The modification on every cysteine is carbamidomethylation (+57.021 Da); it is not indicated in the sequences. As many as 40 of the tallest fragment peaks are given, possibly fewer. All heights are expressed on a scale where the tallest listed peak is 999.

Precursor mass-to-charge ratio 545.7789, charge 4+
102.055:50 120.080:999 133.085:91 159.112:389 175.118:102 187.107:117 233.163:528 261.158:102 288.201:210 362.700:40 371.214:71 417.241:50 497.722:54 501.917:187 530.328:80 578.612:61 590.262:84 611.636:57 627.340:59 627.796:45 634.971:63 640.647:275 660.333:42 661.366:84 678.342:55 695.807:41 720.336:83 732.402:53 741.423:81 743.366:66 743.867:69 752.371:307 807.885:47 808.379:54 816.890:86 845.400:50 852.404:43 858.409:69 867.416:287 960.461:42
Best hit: FLSVTEPSLLEANPNLEIR + a calcium ion in place of two protons (+37.947 Da) (site open) - 90%
Peak identities:
102.06 Imm-E
120.08 Imm-F
159.11 int SV-CO
175.12 y1
187.11 int SV
233.16 a2
261.16 b2
288.20 y2
362.70 y6-NH3++
371.21 y6++
417.24 y3
530.33 y4
627.34 y5-NH3
660.33 y11++
741.42 y6
743.37 y13-H2O++
743.87 y13-NH3++
752.37 y13++
807.89 y14-H2O++
808.38 y14-NH3++
816.89 y14++
858.41 y15-H2O++
867.42 y15++
960.46 y17++

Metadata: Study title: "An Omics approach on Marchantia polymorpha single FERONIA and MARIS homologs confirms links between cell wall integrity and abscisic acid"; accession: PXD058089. The sample is from Marchantia polymorpha. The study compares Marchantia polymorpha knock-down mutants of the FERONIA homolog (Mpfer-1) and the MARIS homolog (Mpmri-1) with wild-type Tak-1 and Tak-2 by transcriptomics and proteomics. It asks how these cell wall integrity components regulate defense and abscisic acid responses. Recorded for this sample: run type: fraction series; material: thallus with rhizoids; pooled conditions: Tak-1, Tak-2, Mpfer-1, Mpmri-1; extract: strong cation exchange fractionation; fraction: SCX fraction 7. Enzyme used for proteolysis: trypsin. Which instrument and fragmentation? Q Exactive Plus and HCD.